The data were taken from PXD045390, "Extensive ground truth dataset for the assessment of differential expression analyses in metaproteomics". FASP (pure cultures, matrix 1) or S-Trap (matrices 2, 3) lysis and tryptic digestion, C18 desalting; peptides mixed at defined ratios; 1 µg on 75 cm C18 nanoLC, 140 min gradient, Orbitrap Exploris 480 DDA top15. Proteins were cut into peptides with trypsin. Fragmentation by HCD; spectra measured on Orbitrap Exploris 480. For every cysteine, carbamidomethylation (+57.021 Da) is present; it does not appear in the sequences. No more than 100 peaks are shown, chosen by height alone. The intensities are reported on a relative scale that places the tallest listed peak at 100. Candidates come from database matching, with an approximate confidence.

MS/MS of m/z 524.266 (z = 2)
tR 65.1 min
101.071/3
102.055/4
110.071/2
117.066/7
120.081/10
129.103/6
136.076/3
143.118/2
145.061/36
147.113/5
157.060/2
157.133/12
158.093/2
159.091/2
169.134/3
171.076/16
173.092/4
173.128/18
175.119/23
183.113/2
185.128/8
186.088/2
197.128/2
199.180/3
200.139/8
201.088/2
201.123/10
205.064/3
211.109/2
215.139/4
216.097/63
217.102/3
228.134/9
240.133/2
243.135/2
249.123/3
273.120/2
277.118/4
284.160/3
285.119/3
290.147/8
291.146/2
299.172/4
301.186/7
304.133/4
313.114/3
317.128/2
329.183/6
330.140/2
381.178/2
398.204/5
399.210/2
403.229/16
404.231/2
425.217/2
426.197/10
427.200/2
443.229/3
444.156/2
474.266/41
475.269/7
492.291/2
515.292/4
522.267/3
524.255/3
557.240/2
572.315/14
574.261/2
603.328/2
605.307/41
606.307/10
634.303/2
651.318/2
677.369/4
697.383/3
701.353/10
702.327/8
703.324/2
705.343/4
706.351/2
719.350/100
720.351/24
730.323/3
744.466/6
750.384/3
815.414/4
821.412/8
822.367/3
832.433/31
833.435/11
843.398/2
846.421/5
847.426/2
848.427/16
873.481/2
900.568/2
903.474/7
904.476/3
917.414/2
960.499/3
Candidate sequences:
1. SGALNMALDR (very high)
Mods: none
Share of listed intensity explained: 68%
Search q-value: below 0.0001
Residues the ladder does not order: none
Fragment assignments: [(117.07, "a(2)"), (145.06, "b(2)"), (157.13, "internal-AL-CO"), (158.09, "y(1)-NH3"), (175.12, "y(1)"), (185.13, "internal-AL"), (200.14, "internal-LN-CO"), (216.10, "b(3)"), (217.10, "b(3) isotope"), (228.13, "internal-LN"), (273.12, "y(2)-NH3"), (290.15, "y(2)"), (299.17, "internal-ALN"), (301.19, "a(4)"), (317.13, "internal-NMA"), (329.18, "b(4)"), (403.23, "y(3)"), (404.23, "y(3) isotope"), (425.22, "b(5)-H2O"), (426.20, "b(5)-NH3"), (427.20, "b(5)-NH3 isotope"), (443.23, "b(5)"), (474.27, "y(4)"), (475.27, "y(4) isotope"), (557.24, "b(6)-NH3"), (574.26, "b(6)"), (605.31, "y(5)"), (606.31, "y(5) isotope"), (702.33, "y(6)-NH3"), (703.32, "y(6)-NH3 isotope"), (719.35, "y(6)"), (720.35, "y(6) isotope"), (815.41, "y(7)-NH3"), (832.43, "y(7)"), (833.44, "y(7) isotope"), (903.47, "y(8)"), (904.48, "y(8) isotope"), (960.50, "y(9)")]
Probable second peptide in the scan: SIFEGPGSVR, charge 2, m/z 524.77; its peaks: b(2) 201.12, y(5) 515.29, y(6) 572.32, y(7) 701.35, y(8) 848.43